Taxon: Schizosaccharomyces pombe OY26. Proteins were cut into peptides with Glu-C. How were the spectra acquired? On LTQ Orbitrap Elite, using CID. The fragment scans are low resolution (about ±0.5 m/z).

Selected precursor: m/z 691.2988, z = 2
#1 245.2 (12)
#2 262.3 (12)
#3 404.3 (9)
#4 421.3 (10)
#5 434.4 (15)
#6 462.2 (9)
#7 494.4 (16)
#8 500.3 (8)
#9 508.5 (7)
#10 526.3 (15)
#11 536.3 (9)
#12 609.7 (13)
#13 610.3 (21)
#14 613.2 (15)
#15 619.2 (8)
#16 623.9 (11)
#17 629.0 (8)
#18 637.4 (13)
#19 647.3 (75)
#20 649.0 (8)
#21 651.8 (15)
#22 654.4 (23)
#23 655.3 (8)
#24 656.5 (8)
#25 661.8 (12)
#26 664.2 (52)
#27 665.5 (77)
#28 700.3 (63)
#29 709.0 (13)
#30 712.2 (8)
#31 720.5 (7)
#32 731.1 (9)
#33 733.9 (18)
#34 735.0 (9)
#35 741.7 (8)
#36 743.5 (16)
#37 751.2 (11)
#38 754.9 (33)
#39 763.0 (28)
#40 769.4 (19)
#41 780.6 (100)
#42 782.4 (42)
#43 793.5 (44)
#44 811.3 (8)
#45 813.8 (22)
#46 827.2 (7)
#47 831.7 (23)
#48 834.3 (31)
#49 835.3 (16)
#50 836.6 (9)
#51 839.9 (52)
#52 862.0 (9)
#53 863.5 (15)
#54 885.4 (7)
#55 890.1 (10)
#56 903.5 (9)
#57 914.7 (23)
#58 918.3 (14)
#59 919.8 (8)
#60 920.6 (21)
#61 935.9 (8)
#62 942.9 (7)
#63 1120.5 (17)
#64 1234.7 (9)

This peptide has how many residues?
12 residues long.

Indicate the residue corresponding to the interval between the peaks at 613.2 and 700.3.
That is a gap of 87.1, so it matches serine (S) (residue mass 87.0).

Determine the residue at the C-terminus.
E = glutamate.

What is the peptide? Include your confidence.
FTNVGYSSTYNE
Estimated confidence: high, 99%

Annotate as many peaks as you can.
245.2 y2-NH3; 262.3 y2; 434.4 a4; 462.2 b4; 526.3 y4; 613.2 y5; 664.2 b6-H2O; 700.3 y6; 751.2 b7-H2O; 769.4 b7; 863.5 y7; 920.6 y8; 1120.5 b10; 1234.7 y11 or b11

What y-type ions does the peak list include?
y2, y4, y5, y6, y7 and y8.